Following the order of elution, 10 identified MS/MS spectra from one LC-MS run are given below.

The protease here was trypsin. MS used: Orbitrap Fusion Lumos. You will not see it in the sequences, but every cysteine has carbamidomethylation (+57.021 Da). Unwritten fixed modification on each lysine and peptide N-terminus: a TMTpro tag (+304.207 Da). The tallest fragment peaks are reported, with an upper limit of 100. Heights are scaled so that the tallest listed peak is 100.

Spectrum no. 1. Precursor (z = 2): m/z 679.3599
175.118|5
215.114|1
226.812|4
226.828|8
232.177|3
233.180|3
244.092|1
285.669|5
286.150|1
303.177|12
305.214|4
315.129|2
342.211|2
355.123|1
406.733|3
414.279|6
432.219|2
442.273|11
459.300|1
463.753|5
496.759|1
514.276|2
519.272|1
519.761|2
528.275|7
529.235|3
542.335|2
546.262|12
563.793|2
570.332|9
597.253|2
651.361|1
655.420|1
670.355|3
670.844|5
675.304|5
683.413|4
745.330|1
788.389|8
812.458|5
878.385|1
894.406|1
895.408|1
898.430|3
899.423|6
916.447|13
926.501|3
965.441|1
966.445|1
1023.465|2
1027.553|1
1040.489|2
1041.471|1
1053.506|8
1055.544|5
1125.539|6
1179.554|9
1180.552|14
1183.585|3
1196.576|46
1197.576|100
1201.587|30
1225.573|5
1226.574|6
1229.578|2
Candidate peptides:
1) HQLENEAGR [0.99]
Calculated monoisotopic mass: 1356.7071 Da
Observed mass: 1356.705 Da
Ion assignments:
175.118: y1
303.177: y3
432.219: y4
546.262: y5
675.304: y6
788.389: y7
916.447: y8
442.273: b1
570.332: b2
683.413: b3
812.458: b4
406.733: b4++
926.501: b5
463.753: b5++
1055.544: b6
528.275: b6++
563.793: b7++
215.114: y2-NH3
286.150: y3-NH3
529.235: y5-NH3
898.430: y8-H2O
899.423: y8-NH3
519.272: b6-H2O++
519.761: b6-NH3++
414.279: a1
542.335: a2
655.420: a3
1027.553: a6
670.355: precursor-H2O++
670.844: precursor-NH3++
315.129: int(NEA)
305.214: tag ion

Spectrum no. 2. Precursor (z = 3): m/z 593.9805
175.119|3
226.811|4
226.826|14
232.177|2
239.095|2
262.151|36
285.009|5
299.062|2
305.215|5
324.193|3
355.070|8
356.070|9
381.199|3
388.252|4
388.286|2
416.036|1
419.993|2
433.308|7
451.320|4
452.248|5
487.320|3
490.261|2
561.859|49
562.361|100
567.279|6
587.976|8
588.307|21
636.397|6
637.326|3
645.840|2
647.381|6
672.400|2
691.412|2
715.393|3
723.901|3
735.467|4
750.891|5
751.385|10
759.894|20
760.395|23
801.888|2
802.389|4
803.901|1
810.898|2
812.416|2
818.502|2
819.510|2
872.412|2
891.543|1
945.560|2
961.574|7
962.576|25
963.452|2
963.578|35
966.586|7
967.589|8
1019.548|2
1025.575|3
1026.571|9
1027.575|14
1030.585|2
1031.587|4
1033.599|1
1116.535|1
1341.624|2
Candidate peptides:
1) RADGSLDRDLDSR [0.90]
Calculated monoisotopic mass: 1778.9196 Da
Observed mass: 1778.920 Da
Ion assignments:
175.119: y1
262.151: y2
490.261: y4
381.199: y6++
567.279: y10++
647.381: b3
324.193: b3++
1019.548: b7
645.840: b9++
759.894: b11++
1116.535: y10-NH3
637.326: b9-NH3++
750.891: b11-H2O++
751.385: b11-NH3++
587.976: precursor-H2O+++
588.307: precursor-NH3+++
305.215: tag ion
760.395: b11++ iso1

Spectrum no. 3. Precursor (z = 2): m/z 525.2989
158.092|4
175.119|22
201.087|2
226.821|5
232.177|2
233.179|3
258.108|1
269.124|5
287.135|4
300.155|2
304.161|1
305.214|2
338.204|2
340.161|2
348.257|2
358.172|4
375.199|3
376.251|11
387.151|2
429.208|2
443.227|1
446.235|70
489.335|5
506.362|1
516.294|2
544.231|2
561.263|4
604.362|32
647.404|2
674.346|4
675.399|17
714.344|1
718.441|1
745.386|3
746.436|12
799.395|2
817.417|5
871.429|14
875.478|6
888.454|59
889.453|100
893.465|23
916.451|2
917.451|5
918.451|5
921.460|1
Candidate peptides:
1) AIDAAER [0.99]
Calculated monoisotopic mass: 1048.5838 Da
Observed mass: 1048.583 Da
Ion assignments:
175.119: y1
304.161: y2
375.199: y3
446.235: y4
561.263: y5
674.346: y6
376.251: b1
489.335: b2
604.362: b3
675.399: b4
746.436: b5
875.478: b6
158.092: y1-NH3
287.135: y2-NH3
358.172: y3-NH3
429.208: y4-NH3
544.231: y5-NH3
348.257: a1
647.404: a4
718.441: a5
516.294: precursor-H2O++
201.087: int(AE)
258.108: int(DAA)
300.155: int(IDA)
387.151: int(DAAE)
305.214: tag ion

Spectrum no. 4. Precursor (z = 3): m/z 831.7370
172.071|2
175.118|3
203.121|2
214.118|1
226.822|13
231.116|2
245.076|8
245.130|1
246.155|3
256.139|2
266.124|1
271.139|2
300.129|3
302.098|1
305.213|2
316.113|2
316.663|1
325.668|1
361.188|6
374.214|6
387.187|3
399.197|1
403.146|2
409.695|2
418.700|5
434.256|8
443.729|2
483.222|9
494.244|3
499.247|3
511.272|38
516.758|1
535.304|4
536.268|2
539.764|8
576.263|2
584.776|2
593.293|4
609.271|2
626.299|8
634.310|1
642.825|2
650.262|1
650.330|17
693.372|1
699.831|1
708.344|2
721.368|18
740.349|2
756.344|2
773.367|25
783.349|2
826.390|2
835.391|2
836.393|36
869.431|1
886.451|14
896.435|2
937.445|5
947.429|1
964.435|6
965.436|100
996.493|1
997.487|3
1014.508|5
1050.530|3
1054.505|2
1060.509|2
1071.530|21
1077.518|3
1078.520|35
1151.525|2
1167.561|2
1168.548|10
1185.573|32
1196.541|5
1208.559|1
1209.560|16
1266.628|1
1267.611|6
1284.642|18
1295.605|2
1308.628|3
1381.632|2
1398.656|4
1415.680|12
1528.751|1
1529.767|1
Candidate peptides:
1) ETDADEIMVNGQIFDHQAR [0.99]
Calculated monoisotopic mass: 2492.1926 Da
Observed mass: 2492.189 Da
Ion assignments:
175.118: y1
246.155: y2
374.214: y3
511.272: y4
256.139: y4++
626.299: y5
773.367: y6
387.187: y6++
886.451: y7
443.729: y7++
1014.508: y8
1071.530: y9
536.268: y9++
1185.573: y10
593.293: y10++
1284.642: y11
642.825: y11++
1415.680: y12
708.344: y12++
434.256: b1
535.304: b2
650.330: b3
721.368: b4
836.393: b5
965.436: b6
1078.520: b7
1209.560: b8
1308.628: b9
494.244: y4-NH3
609.271: y5-NH3
756.344: y6-NH3
869.431: y7-NH3
996.493: y8-H2O
997.487: y8-NH3
499.247: y8-NH3++
1054.505: y9-NH3
1167.561: y10-H2O
1168.548: y10-NH3
584.776: y10-NH3++
1266.628: y11-H2O
1267.611: y11-NH3
634.310: y11-NH3++
1398.656: y12-NH3
699.831: y12-NH3++
947.429: b6-H2O
1151.525: b18-NH3++
693.372: a4
937.445: a6
1050.530: a7
172.071: int(NG)
203.121: int(MV-CO)
214.118: int(VN)
231.116: int(MV)
245.076: int(DE)
245.130: int(IM)
266.124: int(HQ)
271.139: int(VNG)
300.129: int(NGQ)
302.098: int(DAD)
316.113: int(ADE)
399.197: int(VNGQ)
403.146: int(TDAD)
305.213: tag ion

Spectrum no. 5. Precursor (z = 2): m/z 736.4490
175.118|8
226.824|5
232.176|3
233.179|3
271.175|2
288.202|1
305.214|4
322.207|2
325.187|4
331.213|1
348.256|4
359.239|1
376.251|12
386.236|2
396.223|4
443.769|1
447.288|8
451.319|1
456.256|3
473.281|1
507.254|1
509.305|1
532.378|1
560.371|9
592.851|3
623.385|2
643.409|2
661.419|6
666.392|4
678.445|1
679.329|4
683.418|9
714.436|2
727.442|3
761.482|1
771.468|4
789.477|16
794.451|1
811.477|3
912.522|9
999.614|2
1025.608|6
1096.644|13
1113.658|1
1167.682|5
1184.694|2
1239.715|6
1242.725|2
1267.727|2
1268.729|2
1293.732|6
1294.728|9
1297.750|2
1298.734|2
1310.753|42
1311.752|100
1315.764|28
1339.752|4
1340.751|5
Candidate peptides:
1) AALTQPLNALR [0.99]
Calculated monoisotopic mass: 1470.8843 Da
Observed mass: 1470.883 Da
Ion assignments:
175.118: y1
288.202: y2
359.239: y3
473.281: y4
683.418: y6
811.477: y7
912.522: y8
1025.608: y9
1096.644: y10
376.251: b1
447.288: b2
560.371: b3
661.419: b4
789.477: b5
999.614: b7
1113.658: b8
1184.694: b9
271.175: y2-NH3
456.256: y4-NH3
666.392: y6-NH3
794.451: y7-NH3
643.409: b4-H2O
771.468: b5-H2O
348.256: a1
532.378: a3
761.482: a5
727.442: precursor-H2O++
325.187: int(PLN)
396.223: int(PLNA)
509.305: int(PLNAL)
305.214: tag ion

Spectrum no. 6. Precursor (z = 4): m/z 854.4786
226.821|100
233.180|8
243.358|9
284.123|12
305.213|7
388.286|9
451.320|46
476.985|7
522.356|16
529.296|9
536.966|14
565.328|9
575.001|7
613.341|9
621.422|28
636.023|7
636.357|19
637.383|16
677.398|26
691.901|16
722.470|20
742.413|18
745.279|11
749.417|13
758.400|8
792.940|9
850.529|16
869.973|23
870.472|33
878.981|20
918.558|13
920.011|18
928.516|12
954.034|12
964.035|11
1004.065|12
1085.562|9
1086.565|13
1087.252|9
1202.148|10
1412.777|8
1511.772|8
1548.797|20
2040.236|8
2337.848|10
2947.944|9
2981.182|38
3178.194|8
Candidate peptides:
1) KMVEAGQMTATVAQNPADIGATGLK [0.90]
Calculated monoisotopic mass: 3413.8832 Da
Observed mass: 3413.885 Da
Ion assignments:
451.320: y1
621.422: y3
722.470: y4
850.529: y6
742.413: b8++
792.940: b9++
878.981: b11++
928.516: b12++
964.035: b13++
869.973: b11-H2O++
870.472: b11-NH3++
920.011: b12-NH3++
284.123: int(PAD)
305.213: tag ion

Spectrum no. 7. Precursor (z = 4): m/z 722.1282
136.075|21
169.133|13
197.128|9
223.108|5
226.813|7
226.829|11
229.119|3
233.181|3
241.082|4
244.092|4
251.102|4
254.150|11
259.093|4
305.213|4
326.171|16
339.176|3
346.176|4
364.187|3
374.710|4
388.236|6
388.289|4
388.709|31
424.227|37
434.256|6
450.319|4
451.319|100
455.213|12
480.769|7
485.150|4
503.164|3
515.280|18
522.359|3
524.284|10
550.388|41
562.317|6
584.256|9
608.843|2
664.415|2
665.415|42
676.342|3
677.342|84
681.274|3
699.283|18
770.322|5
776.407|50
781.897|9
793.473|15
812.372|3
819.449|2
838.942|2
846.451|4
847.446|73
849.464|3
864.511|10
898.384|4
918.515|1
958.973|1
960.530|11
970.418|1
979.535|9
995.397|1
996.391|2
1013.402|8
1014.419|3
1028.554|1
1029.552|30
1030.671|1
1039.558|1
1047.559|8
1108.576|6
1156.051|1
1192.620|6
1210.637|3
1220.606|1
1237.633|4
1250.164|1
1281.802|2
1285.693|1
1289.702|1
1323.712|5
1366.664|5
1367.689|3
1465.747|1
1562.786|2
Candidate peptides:
1) EGADVAISYLPVEEEDAQDVK [0.99]
Calculated monoisotopic mass: 2884.4839 Da
Observed mass: 2884.484 Da
Ion assignments:
451.319: y1
550.388: y2
665.415: y3
793.473: y4
864.511: y5
979.535: y6
1108.576: y7
1366.664: y9
1562.786: y11
781.897: y11++
434.256: b1
562.317: b3
677.342: b4
776.407: b5
847.446: b6
960.530: b7
1047.559: b8
1210.637: b9
1323.712: b10
388.236: y4-H2O++
1220.606: y8-NH3
1029.552: b8-H2O
1192.620: b9-H2O
819.449: a6
169.133: int(PV-CO)
197.128: int(PV)
223.108: int(SY-CO)
229.119: int(VE)
241.082: int(EE-H2O)
244.092: int(QD)
251.102: int(SY)
259.093: int(EE)
326.171: int(PVE)
346.176: int(ISY-H2O)
364.187: int(ISY)
455.213: int(PVEE)
503.164: int(EEED)
584.256: int(PVEEE)
699.283: int(PVEEED)
136.075: Imm-Y
305.213: tag ion

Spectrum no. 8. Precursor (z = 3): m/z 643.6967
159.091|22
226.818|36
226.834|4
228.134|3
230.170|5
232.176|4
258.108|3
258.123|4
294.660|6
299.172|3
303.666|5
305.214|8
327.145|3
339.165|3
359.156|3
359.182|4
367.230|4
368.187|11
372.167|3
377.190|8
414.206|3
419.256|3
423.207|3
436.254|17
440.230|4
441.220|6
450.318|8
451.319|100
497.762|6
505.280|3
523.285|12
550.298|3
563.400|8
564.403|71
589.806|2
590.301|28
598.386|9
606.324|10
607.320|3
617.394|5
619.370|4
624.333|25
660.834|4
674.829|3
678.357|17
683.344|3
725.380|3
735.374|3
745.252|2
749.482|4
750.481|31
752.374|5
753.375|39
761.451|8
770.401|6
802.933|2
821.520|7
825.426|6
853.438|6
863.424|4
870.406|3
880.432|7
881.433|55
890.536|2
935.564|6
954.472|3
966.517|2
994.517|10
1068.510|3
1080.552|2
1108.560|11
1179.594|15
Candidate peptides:
1) MSTEQLNAWIK [0.99]
Calculated monoisotopic mass: 1928.0687 Da
Observed mass: 1928.068 Da
Ion assignments:
451.319: y1
564.403: y2
750.481: y3
821.520: y4
935.564: y5
436.254: b1
523.285: b2
624.333: b3
753.375: b4
881.433: b5
994.517: b6
1108.560: b7
1179.594: b8
367.230: y3-NH3++
505.280: b2-H2O
606.324: b3-H2O
863.424: b5-H2O
725.380: a4
853.438: a5
966.517: a6
228.134: int(LN)
258.108: int(EQ)
258.123: int(AW)
299.172: int(LNA)
359.156: int(TEQ)
372.167: int(NAW)
159.091: Imm-W
305.214: tag ion

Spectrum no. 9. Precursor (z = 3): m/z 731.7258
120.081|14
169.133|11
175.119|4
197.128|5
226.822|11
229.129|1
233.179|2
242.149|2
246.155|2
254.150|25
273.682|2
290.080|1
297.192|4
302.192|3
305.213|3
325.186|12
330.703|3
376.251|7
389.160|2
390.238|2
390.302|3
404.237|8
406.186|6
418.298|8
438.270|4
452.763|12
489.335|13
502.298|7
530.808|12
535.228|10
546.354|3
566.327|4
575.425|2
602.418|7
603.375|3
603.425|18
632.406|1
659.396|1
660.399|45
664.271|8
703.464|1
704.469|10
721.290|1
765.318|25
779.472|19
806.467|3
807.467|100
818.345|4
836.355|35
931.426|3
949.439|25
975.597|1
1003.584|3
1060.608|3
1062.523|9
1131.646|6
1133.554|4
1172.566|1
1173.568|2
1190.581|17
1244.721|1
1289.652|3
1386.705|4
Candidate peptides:
1) ALGGGFPVGALLATEECAR [0.99]
Calculated monoisotopic mass: 2192.1584 Da
Observed mass: 2192.156 Da
Ion assignments:
175.119: y1
246.155: y2
406.186: y3
535.228: y4
664.271: y5
765.318: y6
836.355: y7
949.439: y8
1062.523: y9
1133.554: y10
1190.581: y11
1289.652: y12
1386.705: y13
376.251: b1
489.335: b2
546.354: b3
603.375: b4
660.399: b5
807.467: b6
1003.584: b8
1060.608: b9
1131.646: b10
1244.721: b11
229.129: y2-NH3
389.160: y3-NH3
818.345: y7-H2O
931.426: y8-H2O
1172.566: y11-H2O
632.406: a5
779.472: a6
975.597: a8
169.133: int(PV-CO)
197.128: int(PV)
242.149: int(GAL)
254.150: int(PVG)
290.080: int(EC)
325.186: int(PVGA)
438.270: int(PVGAL)
120.081: Imm-F
305.213: tag ion
1173.568: y11-H2O iso1

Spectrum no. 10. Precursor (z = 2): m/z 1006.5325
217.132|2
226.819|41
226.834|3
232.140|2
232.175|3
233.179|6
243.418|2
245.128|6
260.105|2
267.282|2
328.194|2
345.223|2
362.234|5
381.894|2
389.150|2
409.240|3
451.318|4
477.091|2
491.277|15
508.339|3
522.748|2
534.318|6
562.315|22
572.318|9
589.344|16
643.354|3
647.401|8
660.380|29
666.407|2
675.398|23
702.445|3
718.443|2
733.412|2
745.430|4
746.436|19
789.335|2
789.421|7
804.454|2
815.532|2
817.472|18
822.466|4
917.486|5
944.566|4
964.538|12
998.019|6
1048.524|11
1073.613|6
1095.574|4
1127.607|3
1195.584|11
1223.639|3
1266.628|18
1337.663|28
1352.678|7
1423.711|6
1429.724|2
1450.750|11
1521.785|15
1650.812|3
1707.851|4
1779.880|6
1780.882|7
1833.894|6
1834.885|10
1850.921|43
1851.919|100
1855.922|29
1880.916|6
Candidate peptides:
1) GEAIAAFMQEAPFIGR [0.99]
Calculated monoisotopic mass: 2011.0522 Da
Observed mass: 2011.050 Da
Ion assignments:
232.140: y2
345.223: y3
589.344: y5
660.380: y6
789.421: y7
917.486: y8
1048.524: y9
1195.584: y10
1266.628: y11
1337.663: y12
1450.750: y13
1521.785: y14
1650.812: y15
362.234: b1
491.277: b2
562.315: b3
675.398: b4
746.436: b5
817.472: b6
964.538: b7
1095.574: b8
1223.639: b9
1352.678: b10
1423.711: b11
328.194: y3-NH3
572.318: y5-NH3
643.354: y6-NH3
534.318: a3
647.401: a4
718.443: a5
998.019: precursor-NH3++
217.132: int(PF-CO)
245.128: int(PF)
260.105: int(MQ)
389.150: int(MQE)